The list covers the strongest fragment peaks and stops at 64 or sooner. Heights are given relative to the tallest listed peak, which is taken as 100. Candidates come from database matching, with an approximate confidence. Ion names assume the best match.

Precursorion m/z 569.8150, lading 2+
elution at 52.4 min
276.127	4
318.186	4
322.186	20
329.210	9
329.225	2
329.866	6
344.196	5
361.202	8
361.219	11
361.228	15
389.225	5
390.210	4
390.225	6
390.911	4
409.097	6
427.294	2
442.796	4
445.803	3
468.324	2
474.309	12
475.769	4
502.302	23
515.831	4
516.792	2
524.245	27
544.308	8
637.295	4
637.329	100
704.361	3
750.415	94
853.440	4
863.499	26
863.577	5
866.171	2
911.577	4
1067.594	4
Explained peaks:
m/z 322.186: y2
m/z 389.225: b4
m/z 427.294: internal-LLLS
m/z 474.309: a5
m/z 502.302: b5
m/z 524.245: y4
m/z 637.329: y5
m/z 750.415: y6
m/z 863.499: y7
m/z 1067.594: y9
Leading candidate: AGFLLLSDFR (0.99)
Calculated mass: 1137.6182 Da; Intensity explained: 71%; Bonds covered: 6 of 9; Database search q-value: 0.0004; Neutral mass: 1137.615 Da

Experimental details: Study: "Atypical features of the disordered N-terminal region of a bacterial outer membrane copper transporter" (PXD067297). Taxon: Caulobacter vibrioides NA1000. Sample conditions: strain: NA1000; medium: PYE. Cleavage enzyme: trypsin. The mass spectrometer used for acquisition was timsTOF Pro.